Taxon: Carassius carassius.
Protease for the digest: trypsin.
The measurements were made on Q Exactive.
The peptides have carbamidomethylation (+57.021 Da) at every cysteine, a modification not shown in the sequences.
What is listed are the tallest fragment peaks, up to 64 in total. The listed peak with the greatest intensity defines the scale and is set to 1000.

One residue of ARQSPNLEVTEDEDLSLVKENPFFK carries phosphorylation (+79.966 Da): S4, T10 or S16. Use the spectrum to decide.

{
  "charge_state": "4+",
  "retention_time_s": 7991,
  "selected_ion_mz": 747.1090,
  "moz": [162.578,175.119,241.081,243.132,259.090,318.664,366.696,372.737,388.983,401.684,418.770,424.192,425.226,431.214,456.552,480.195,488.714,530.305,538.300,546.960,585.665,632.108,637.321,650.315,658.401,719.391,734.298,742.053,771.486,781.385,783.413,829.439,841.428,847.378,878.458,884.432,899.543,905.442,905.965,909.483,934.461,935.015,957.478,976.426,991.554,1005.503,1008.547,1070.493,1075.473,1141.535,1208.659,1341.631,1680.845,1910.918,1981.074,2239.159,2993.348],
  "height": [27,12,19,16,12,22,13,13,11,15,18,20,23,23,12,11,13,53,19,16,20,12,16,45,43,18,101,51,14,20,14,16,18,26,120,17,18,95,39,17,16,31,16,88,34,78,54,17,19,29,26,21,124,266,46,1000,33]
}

The peptide is ARQS[Phospho]PNLEVTEDEDLSLVKENPFFK; the site is S4. Supporting ion data: b6 at 734.298, b8 at 976.426 and y16 at 1910.918. Fit: S4, not T10. b6 at 734.298, y14 at 1680.845 and y16 at 1910.918: consistent with S4, not with S16.

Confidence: 0.99
Fragment ions: {"y4": 538.300, "y6": 781.385, "y7": 909.483, "y8": 1008.547, "y10": 1208.659, "y13(2+)": 783.413, "y14": 1680.845, "y15(2+)": 905.442, "y16": 1910.918, "y17(2+)": 1005.503, "b6": 734.298, "b7": 847.378, "b7(2+)": 424.192, "b8": 976.426, "b8(2+)": 488.714, "b9": 1075.473, "b4-98": 425.226, "b6-98(2+)": 318.664, "b8-98": 878.458, "b8-17(2+)": 480.195}